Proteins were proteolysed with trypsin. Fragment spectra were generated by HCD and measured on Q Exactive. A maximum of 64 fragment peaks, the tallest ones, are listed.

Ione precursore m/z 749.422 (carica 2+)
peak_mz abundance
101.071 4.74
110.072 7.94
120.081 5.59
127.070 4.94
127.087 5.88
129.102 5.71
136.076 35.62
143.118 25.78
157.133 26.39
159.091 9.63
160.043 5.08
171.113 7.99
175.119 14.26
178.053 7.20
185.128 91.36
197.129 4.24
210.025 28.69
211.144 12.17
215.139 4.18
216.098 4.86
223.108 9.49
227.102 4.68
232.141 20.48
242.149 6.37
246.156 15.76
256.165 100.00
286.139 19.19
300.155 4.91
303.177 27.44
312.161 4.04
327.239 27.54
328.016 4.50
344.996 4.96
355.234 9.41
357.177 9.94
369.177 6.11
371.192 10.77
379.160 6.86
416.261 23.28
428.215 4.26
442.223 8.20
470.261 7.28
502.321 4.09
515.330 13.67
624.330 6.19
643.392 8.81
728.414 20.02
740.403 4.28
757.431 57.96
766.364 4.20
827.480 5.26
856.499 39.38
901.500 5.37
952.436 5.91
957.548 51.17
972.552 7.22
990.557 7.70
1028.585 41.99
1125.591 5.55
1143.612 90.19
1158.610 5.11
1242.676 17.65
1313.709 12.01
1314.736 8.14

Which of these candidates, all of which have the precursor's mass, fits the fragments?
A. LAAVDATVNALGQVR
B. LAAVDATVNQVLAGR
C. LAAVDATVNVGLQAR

Choice B, LAAVDATVNQVLAGR. Matched ions (b and y): 13 for A, 17 for B and 14 for C.

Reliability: 0.99
Peak assignments: 175.119 (y1), 232.141 (y2), 303.177 (y3), 416.261 (y4), 515.330 (y5), 643.392 (y6), 757.431 (y7), 856.499 (y8), 957.548 (y9), 1028.585 (y10), 1143.612 (y11), 1242.676 (y12), 1313.709 (y13), 185.128 (b2), 256.165 (b3), 355.234 (b4), 470.261 (b5), 1125.591 (y11-18), 624.330 (b7-18), 157.133 (a2), 327.239 (a4), 143.118 (internal AV-28), 171.113 (internal AV), 242.149 (internal AAV), 286.139 (internal AVD), 357.177 (internal AAVD), 101.071 (imm Q)